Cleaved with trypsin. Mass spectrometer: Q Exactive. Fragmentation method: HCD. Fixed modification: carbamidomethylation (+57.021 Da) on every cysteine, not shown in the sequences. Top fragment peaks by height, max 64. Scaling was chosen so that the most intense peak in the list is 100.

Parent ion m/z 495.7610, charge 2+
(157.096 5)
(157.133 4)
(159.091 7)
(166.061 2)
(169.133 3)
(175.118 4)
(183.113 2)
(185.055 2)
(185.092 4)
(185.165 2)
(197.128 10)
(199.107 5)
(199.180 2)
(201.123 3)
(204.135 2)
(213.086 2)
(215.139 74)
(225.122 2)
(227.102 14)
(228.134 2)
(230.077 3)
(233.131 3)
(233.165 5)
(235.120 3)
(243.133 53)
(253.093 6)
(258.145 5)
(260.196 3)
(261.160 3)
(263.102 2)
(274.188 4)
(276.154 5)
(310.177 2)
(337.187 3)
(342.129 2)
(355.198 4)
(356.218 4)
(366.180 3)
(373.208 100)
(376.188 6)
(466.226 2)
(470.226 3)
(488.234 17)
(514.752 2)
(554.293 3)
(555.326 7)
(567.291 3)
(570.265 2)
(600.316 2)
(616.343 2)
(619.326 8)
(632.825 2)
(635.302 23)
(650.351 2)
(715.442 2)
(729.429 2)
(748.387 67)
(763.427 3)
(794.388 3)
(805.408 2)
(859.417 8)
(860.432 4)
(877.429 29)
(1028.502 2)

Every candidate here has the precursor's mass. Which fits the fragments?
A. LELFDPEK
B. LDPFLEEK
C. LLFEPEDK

Answer: A
Count of matched b and y ions: 8 for A, 2 for B and 2 for C.

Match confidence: 0.99
Labelled peaks: 276.15 [y2], 373.21 [y3], 488.23 [y4], 635.30 [y5], 748.39 [y6], 877.43 [y7], 243.13 [b2], 356.22 [b3], 258.15 [y2-H2O], 355.20 [y3-H2O], 470.23 [y4-H2O], 366.18 [y6-NH3++], 859.42 [y7-H2O], 225.12 [b2-H2O], 215.14 [a2], 185.09 [int(DP-CO)], 199.11 [int(PE-CO)], 213.09 [int(DP)], 227.10 [int(PE)], 233.17 [int(LF-CO)], 261.16 [int(LF)], 263.10 [int(FD)], 342.13 [int(DPE)], 376.19 [int(LFD)]